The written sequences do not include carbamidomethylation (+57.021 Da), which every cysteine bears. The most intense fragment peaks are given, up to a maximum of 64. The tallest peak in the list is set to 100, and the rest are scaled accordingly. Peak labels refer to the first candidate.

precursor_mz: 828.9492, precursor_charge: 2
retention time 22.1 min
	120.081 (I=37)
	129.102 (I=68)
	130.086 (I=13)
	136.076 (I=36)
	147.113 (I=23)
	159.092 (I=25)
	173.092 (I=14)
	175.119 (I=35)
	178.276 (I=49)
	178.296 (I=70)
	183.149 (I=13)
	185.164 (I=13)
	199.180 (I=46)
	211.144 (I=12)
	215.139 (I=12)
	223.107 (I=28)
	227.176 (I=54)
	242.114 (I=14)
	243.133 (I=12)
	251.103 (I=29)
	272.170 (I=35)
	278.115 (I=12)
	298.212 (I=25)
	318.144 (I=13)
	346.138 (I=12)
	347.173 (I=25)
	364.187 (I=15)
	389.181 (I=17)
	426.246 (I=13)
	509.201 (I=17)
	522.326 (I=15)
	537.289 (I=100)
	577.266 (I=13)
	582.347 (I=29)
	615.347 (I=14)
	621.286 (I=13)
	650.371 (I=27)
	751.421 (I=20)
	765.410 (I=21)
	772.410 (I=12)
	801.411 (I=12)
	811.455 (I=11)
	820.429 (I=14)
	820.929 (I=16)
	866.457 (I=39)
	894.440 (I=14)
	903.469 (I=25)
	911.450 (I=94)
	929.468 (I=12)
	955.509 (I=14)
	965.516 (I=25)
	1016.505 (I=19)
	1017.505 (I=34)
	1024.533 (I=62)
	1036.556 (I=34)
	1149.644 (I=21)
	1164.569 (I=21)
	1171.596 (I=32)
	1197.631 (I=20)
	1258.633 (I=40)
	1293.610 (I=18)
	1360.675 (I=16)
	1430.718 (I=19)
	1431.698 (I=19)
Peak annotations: 120.081 = Imm-F; 175.119 = y1; 199.180 = a2; 227.176 = b2; 298.212 = b3; 537.289 = y5; 615.347 = b6-18; 650.371 = y6; 751.421 = y7; 772.410 = y14(2+); 820.429 = prec-17(2+); 820.929 = prec-17(2+) M+1; 911.450 = y8; 1024.533 = y9; 1171.596 = y10; 1258.633 = y11; 1430.718 = y13
Proposed peptides:
1. ILATSFICTLPAGHR	0.99
Mods: only the fixed ones | Formula: C74H121N21O20S | Mass error: +1.3 ppm | Intensity explained: 38% | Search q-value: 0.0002 | Protein: Methionine--tRNA ligase, cytoplasmic (Mars1, Q68FL6) | Location: 782-796 | Organism: Mus musculus | Precursor neutral mass: 1655.884 Da

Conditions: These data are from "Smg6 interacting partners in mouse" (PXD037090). Source organism: Mus musculus. Experimental condition: material: chromatoid body from testis; genotype: control (Smg6 floxed, Ngn3-Cre negative); extract: DDX4 immunoprecipitation (chromatoid body isolation). Protease used: trypsin. Tandem mass spectra were obtained on LTQ Orbitrap Elite by means of HCD fragmentation.